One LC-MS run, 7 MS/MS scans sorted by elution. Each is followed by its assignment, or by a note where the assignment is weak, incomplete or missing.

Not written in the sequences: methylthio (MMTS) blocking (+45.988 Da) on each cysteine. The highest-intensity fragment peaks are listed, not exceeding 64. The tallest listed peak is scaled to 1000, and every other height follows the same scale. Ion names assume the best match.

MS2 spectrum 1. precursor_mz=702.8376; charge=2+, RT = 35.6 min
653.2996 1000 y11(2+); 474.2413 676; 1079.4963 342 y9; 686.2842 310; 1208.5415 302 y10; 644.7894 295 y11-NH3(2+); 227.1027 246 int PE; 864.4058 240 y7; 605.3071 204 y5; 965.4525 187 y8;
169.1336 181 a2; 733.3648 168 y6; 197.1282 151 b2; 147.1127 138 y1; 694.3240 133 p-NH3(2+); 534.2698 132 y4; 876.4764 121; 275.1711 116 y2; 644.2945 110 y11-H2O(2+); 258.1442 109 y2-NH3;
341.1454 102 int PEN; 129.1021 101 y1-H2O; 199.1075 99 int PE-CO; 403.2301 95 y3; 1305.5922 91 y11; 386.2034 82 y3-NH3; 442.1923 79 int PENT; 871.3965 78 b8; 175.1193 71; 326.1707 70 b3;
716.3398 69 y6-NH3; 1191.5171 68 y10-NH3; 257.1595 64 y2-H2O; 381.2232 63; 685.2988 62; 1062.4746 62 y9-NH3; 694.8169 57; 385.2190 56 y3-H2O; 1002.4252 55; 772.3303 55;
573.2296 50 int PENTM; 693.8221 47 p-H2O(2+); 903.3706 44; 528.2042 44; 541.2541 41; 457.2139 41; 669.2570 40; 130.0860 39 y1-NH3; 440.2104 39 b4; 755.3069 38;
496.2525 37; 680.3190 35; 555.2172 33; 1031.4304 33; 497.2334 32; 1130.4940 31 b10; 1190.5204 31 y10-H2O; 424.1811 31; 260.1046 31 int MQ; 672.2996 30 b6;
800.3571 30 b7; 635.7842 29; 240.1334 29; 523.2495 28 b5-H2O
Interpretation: VPENTMQAMQQK (99%)

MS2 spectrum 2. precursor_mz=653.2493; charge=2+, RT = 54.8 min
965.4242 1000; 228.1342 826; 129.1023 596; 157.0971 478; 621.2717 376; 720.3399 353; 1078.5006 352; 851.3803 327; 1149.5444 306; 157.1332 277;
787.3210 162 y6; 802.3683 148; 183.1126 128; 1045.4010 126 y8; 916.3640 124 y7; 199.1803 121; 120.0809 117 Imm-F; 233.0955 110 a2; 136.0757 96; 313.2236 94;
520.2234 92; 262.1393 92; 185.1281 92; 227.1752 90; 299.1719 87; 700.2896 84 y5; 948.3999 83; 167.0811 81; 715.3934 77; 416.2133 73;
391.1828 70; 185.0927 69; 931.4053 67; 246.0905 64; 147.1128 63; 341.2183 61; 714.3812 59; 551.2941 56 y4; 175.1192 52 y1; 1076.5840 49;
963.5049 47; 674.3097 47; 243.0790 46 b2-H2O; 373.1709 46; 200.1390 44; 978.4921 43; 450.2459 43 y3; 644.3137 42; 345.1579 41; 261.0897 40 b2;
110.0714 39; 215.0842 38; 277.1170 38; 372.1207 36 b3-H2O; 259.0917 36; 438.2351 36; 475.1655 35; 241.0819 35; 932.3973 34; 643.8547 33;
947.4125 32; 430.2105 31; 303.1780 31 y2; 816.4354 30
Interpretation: EMEESCTFQR (90%)
Probable co-eluting peptide: GVAINMVTEEDK/2 at m/z 653.32, with y1 147.11, b2 157.10, b3 228.13, y2 262.14, b4 341.22, y3 391.18, y4 520.22, y5 621.27, y6 720.34, y7 851.38, y8 965.42, y9 1078.50, y10 1149.54

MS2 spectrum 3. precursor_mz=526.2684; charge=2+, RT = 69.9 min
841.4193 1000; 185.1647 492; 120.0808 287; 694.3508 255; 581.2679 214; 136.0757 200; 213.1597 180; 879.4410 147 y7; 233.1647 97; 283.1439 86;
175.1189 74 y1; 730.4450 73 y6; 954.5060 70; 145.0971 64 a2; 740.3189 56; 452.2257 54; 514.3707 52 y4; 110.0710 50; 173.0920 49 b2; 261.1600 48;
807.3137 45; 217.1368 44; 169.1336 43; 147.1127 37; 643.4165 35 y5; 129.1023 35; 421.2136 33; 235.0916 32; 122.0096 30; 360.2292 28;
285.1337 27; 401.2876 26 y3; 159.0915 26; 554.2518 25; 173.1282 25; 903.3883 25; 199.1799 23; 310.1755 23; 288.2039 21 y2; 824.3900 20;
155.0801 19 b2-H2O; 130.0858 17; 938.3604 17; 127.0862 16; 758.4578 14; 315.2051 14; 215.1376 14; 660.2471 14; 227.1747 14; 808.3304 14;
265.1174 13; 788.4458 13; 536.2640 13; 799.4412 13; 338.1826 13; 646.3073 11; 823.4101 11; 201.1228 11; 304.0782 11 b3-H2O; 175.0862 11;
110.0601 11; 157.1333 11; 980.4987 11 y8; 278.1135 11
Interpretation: ATCSEIILR (90%)

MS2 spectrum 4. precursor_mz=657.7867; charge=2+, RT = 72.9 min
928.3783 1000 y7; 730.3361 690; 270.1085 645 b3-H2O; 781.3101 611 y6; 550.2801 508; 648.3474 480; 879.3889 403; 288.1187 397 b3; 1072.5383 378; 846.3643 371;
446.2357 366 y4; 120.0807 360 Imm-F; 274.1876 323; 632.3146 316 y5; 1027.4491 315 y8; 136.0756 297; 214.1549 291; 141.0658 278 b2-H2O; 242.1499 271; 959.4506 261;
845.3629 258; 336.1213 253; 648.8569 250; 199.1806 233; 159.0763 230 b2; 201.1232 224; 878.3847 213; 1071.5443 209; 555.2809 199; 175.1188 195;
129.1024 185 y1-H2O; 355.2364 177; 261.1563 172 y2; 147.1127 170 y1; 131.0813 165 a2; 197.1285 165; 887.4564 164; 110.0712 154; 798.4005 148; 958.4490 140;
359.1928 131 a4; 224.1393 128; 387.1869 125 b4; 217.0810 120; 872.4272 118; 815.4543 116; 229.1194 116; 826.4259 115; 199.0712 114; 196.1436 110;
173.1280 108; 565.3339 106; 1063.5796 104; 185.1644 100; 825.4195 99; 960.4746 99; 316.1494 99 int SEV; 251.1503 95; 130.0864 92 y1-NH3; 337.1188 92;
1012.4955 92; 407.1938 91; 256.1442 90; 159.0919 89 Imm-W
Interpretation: ASEVFCWGQNK (99%)

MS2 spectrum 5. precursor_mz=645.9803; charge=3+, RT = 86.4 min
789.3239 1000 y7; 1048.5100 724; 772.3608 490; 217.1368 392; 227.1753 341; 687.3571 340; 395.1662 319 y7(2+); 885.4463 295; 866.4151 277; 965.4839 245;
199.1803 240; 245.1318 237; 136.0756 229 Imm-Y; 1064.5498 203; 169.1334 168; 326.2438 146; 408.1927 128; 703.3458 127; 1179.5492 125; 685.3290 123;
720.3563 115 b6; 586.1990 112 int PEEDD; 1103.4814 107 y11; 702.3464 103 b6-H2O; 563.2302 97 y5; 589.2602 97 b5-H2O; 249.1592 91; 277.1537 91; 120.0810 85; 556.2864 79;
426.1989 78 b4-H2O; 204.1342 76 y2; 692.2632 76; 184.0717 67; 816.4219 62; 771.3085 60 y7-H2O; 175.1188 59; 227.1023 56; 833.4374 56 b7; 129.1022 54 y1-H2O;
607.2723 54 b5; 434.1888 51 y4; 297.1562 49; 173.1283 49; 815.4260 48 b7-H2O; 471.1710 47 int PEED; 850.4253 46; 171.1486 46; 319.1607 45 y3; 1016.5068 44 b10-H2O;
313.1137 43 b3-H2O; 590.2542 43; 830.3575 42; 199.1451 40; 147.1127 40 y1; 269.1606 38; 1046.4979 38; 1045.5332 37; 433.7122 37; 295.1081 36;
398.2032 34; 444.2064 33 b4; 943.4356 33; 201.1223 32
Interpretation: ENSIYLIGGSIPEEDDGK (99%)
Probable co-eluting peptide: IMYLSEAYFR/2 at m/z 646.82, with y1 175.12, b2 245.13, b3 408.19, y4 556.29, y5 685.33, y6 772.36, y7 885.45, y8 1048.51, y9 1179.55

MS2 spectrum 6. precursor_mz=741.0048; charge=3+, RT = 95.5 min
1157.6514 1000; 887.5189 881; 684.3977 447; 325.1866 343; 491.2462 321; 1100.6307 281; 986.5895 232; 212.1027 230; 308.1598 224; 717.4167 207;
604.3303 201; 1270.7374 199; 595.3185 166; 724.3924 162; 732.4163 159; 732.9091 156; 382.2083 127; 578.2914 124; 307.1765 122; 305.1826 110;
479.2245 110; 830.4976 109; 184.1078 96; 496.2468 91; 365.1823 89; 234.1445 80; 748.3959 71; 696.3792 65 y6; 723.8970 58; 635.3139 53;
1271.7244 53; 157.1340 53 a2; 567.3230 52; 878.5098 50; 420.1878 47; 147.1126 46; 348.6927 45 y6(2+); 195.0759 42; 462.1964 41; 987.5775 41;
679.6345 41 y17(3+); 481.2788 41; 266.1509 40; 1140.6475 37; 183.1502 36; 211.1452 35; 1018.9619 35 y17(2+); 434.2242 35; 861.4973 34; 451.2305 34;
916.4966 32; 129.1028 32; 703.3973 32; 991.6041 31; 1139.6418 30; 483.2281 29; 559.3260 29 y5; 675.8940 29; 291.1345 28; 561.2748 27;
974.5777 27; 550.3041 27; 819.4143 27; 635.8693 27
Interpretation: AISYCHETMTGWVHDVLGR (60%)
Probable co-eluting peptide: NPLGNVGLLIGEASK/2 at m/z 741.42, with y1 147.11, b2 212.10, y2 234.14, y3 305.18, b3 325.19, b4 382.21, y4 434.22, y5 491.25, b6 595.32, y6 604.33, y7 717.42, y8 830.50, b9 878.51, y9 887.52, y10 986.59, y11 1100.63, y12 1157.65, y13 1270.74

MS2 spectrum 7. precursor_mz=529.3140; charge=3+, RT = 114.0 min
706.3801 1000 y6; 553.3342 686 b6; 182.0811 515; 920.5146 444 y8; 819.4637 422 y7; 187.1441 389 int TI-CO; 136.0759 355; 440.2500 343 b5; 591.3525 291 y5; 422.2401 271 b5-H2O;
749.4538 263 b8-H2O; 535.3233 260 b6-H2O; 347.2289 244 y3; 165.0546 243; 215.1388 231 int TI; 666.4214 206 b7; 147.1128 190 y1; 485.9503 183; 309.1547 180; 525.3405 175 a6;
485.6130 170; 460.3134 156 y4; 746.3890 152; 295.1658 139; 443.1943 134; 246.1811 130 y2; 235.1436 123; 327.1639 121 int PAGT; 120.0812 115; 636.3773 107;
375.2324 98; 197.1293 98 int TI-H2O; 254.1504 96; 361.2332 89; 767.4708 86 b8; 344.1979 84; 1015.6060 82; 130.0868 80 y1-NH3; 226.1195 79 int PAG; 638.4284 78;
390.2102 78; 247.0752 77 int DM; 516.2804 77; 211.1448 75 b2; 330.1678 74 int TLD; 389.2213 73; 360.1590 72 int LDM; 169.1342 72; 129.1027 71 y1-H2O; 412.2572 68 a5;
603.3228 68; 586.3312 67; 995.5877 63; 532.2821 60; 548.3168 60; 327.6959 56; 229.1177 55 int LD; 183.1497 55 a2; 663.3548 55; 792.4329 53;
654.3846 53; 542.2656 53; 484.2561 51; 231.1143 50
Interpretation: IPAGTILTLDMLTVK (99%)

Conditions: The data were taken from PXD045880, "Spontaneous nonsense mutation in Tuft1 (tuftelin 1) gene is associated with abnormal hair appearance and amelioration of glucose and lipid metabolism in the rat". Material from Rattus norvegicus was analysed. Liver powder solubilised in 1% SDS, reduced with TCEP, alkylated with MMTS, SP4 cleanup, Lys-C/trypsin digestion, C18 desalting; 50 cm C18 nanoLC, 120 min gradient, Orbitrap Exploris 480 DDA with FAIMS (-40/-60 V). Conditions of this sample: strain: BXH6 recombinant inbred; material: liver; genotype: Tuft1 nonsense mutant. The proteins underwent trypsin digestion. How were the spectra acquired? On Orbitrap Exploris 480, using HCD.